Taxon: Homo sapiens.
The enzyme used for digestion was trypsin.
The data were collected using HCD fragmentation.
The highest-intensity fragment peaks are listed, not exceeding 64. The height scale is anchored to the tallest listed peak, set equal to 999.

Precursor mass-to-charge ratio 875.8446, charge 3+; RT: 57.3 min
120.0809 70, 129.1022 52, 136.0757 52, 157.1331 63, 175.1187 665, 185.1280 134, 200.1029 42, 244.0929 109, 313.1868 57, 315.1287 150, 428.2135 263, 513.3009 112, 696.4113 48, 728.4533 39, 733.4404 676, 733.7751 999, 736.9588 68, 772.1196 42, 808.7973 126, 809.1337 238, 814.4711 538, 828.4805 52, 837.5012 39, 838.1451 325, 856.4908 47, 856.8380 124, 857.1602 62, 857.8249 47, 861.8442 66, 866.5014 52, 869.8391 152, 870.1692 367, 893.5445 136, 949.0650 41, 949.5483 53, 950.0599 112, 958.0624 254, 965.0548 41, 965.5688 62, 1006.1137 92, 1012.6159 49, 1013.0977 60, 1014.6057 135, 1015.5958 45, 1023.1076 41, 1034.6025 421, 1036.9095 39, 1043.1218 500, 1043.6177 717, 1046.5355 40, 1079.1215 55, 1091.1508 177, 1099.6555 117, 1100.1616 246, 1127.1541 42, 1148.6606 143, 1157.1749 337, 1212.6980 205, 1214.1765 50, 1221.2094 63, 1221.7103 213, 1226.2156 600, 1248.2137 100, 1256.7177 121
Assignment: IAQDLGLELAELVQRLFRVASKR
Estimated probability: 90%
Mods: none
Formula: C117H201N35O33
Theoretical neutral mass: 2624.5126 Da
Protein match: Protocadherin alpha-10 (PCDHA10, Q9Y5I2)
Taxon: Homo sapiens
Measured neutral mass: 2624.512 Da
What each peak is:
120.0809 70 = imm(F), 129.1022 52 = ?, 136.0757 52 = ?, 157.1331 63 = a2, 175.1187 665 = y1, 185.1280 134 = b2, 200.1029 42 = internal AQ, 244.0929 109 = internal QD, 313.1868 57 = b3, 315.1287 150 = internal AQD, 428.2135 263 = b4, 513.3009 112 = ?, 696.4113 48 = ?, 728.4533 39 = y12-NH3 2+, 733.4404 676 = ?, 733.7751 999 = ?, 736.9588 68 = y12 2+, 772.1196 42 = ?, 808.7973 126 = ?, 809.1337 238 = ?, 814.4711 538 = y21 3+, 828.4805 52 = y14-NH3 2+, 837.5012 39 = ?, 838.1451 325 = y22 3+, 856.4908 47 = ?, 856.8380 124 = ?, 857.1602 62 = ?, 857.8249 47 = ?, 861.8442 66 = ?, 866.5014 52 = ?, 869.8391 152 = precursor-H2O 3+, 870.1692 367 = precursor-NH3 3+, 893.5445 136 = y15 2+, 949.0650 41 = y16-H2O 2+, 949.5483 53 = y16-NH3 2+, 950.0599 112 = ?, 958.0624 254 = y16 2+, 965.0548 41 = ?, 965.5688 62 = ?, 1006.1137 92 = ?, 1012.6159 49 = ?, 1013.0977 60 = ?, 1014.6057 135 = y17 2+, 1015.5958 45 = ?, 1023.1076 41 = ?, 1034.6025 421 = y18-NH3 2+, 1036.9095 39 = ?, 1043.1218 500 = y18 2+, 1043.6177 717 = y18 2+ iso1, 1046.5355 40 = ?, 1079.1215 55 = ?, 1091.1508 177 = y19-NH3 2+, 1099.6555 117 = y19 2+, 1100.1616 246 = y19 2+ iso1, 1127.1541 42 = ?, 1148.6606 143 = y20-NH3 2+, 1157.1749 337 = y20 2+, 1212.6980 205 = y21-NH3 2+, 1214.1765 50 = ?, 1221.2094 63 = y21 2+, 1221.7103 213 = ?, 1226.2156 600 = b22 2+, 1248.2137 100 = y22-NH3 2+, 1256.7177 121 = y22 2+